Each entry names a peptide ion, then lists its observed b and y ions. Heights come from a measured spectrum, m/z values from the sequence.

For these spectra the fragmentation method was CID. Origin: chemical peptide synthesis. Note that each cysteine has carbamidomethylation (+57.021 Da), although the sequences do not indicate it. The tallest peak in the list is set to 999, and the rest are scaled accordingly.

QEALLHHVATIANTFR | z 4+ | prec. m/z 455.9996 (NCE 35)
175.119 2 "y1"
212.121 4 "y3 2+"
258.108 2 "b2"
269.143 22 "y4 2+"
304.661 20 "y5 2+"
310.171 1 "b8 3+"
322.187 23 "y2"
329.146 1 "b3"
361.203 7 "y6 2+"
367.533 7 "b10 3+"
377.209 1 "y10 3+"
405.228 29 "b11 3+"
411.727 5 "y7 2+"
423.235 79 "y3"
428.907 230 "b12 3+"
447.246 999 "y8 2+"
460.590 4 "y12 3+"
466.921 19 "b13 3+"
496.780 3 "y9 2+"
498.284 2 "y13 3+"
500.272 20 "b9 2+"
500.604 20 "b14 3+"
521.963 2 "y14 3+"
537.278 81 "y4"
549.626 4 "b15 3+"
550.796 45 "b10 2+"
564.978 1 "y15 3+"
565.309 1 "y10 2+"
607.338 146 "b11 2+"
608.315 25 "y5"
633.839 14 "y11 2+"
642.857 80 "b12 2+"
692.373 2 "b6"
699.878 18 "b13 2+"
721.399 1 "y6"
746.923 1 "y13 2+"
750.402 1 "b14 2+"
782.441 1 "y14 2+"
823.936 1 "b15 2+"
829.432 2 "b7"
928.500 1 "b8"

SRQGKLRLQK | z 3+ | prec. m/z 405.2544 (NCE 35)
147.113 75 "y1"
215.114 9 "b4 2+"
244.140 26 "b2"
272.682 27 "y4 2+"
275.171 4 "y2"
279.161 47 "b5 2+"
329.224 256 "y5 2+"
335.703 60 "b6 2+"
372.199 62 "b3"
388.255 999 "y3"
393.271 510 "y6 2+"
413.754 79 "b7 2+"
421.782 37 "y7 2+"
429.220 48 "b4"
470.296 370 "b8 2+"
485.811 86 "y8 2+"
534.325 914 "b9 2+"
544.357 181 "y4"
557.315 49 "b5"
563.862 25 "y9 2+"
657.441 28 "y5"
670.399 7 "b6"
842.557 7 "y7"
939.585 2 "b8"

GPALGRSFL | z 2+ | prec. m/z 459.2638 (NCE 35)
132.102 8 "y1"
155.081 91 "b2"
226.119 218 "b3"
276.666 2 "b6 2+"
279.170 31 "y2"
320.182 1 "b7 2+"
339.203 236 "b4"
346.708 10 "y6 2+"
366.202 13 "y3"
382.227 67 "y7 2+"
393.716 293 "b8 2+"
396.224 20 "b5"
430.753 173 "y8 2+"
522.303 55 "y4"
552.325 58 "b6"
579.325 999 "y5"
639.357 41 "b7"
692.409 330 "y6"
763.446 204 "y7"
786.426 134 "b8"
860.499 2 "y8"

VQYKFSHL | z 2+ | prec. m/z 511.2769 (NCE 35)
228.134 397 "b2"
252.134 4 "y4 2+"
269.161 51 "y2"
316.182 3 "y5 2+"
356.193 44 "y3"
377.200 1 "b6 2+"
391.198 84 "b3"
397.713 69 "y6 2+"
445.730 391 "b7 2+"
461.743 214 "y7 2+"
503.261 150 "y4"
519.293 6 "b4"
631.356 172 "y5"
666.361 19 "b5"
753.393 38 "b6"
794.420 999 "y6"
890.452 28 "b7"
922.478 15 "y7"

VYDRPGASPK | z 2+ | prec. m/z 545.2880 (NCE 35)
230.132 6 "y5 2+"
244.166 417 "y2"
263.139 92 "b2"
316.164 4 "b5 2+"
331.198 151 "y3"
344.674 6 "b6 2+"
356.709 599 "y7 2+"
378.166 98 "b3"
380.193 17 "b7 2+"
402.235 14 "y4"
414.222 128 "y8 2+"
423.709 43 "b8 2+"
459.256 51 "y5"
472.235 102 "b9 2+"
495.754 345 "y9 2+"
534.267 331 "b4"
556.309 251 "y6"
631.320 31 "b5"
688.341 45 "b6"
712.410 222 "y7"
759.378 317 "b7"
827.437 408 "y8"
846.410 999 "b8"
943.463 59 "b9"
990.500 86 "y9"

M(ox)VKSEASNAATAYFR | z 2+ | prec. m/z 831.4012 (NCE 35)
247.111 7 "b2"
322.187 34 "y2"
375.179 23 "b7 2+"
375.206 23 "b3"
400.208 5 "y7 2+"
432.200 4 "b8 2+"
457.230 6 "y8 2+"
462.238 19 "b4"
485.251 65 "y3"
503.237 13 "b10 2+"
536.265 2 "y10 2+"
553.761 7 "b11 2+"
556.288 80 "y4"
589.280 18 "b12 2+"
591.281 46 "b5"
600.786 8 "y11 2+"
644.302 16 "y12 2+"
657.336 99 "y5"
662.318 31 "b6"
670.811 8 "b13 2+"
708.349 315 "y13 2+"
728.373 114 "y6"
744.345 14 "b14 2+"
749.350 54 "b7"
757.884 51 "y14 2+"
799.410 999 "y7"
863.393 22 "b8"
913.453 82 "y8"
934.430 25 "b9"
1000.485 145 "y9"
1005.467 22 "b10"
1071.522 200 "y10"
1106.515 14 "b11"
1177.552 27 "b12"
1200.564 92 "y11"
1287.596 320 "y12"
1340.615 14 "b13"
1415.691 45 "y13"
1487.683 10 "b14"
1514.760 2 "y14"

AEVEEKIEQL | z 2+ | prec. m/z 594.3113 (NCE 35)
201.087 176 "b2"
260.160 142 "y2"
300.155 121 "b3"
343.671 1 "b6 2+"
380.216 1 "y6 2+"
389.203 81 "y3"
400.213 1 "b7 2+"
429.198 181 "b4"
444.737 2 "y7 2+"
464.735 70 "b8 2+"
494.271 370 "y8 2+"
502.287 74 "y4"
528.764 999 "b9 2+"
558.241 173 "b5"
630.382 131 "y5"
686.336 86 "b6"
759.425 199 "y6"
799.420 256 "b7"
888.467 347 "y7"
928.462 514 "b8"
987.536 314 "y8"
1056.521 131 "b9"

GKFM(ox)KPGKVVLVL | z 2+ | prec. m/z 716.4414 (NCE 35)
231.170 7 "y2"
333.192 15 "b3"
344.254 5 "y3"
353.191 2 "b6 2+"
364.257 2 "y7 2+"
443.323 5 "y4"
445.749 6 "b8 2+"
476.831 3 "y9 2+"
480.228 22 "b4"
495.284 18 "b9 2+"
542.391 10 "y5"
544.818 102 "b10 2+"
550.349 3 "y10 2+"
601.360 350 "b11 2+"
608.323 68 "b5"
623.883 31 "y11 2+"
650.894 999 "b12 2+"
670.486 9 "y6"
687.931 8 "y12 2+"
705.375 7 "b6"
727.508 4 "y7"
762.397 4 "b7"
824.560 76 "y8"
890.492 20 "b8"
952.655 28 "y9"
989.560 27 "b9"
1088.629 52 "b10"
1099.691 14 "y10"
1201.713 14 "b11"
1246.759 10 "y11"
1300.781 1 "b12"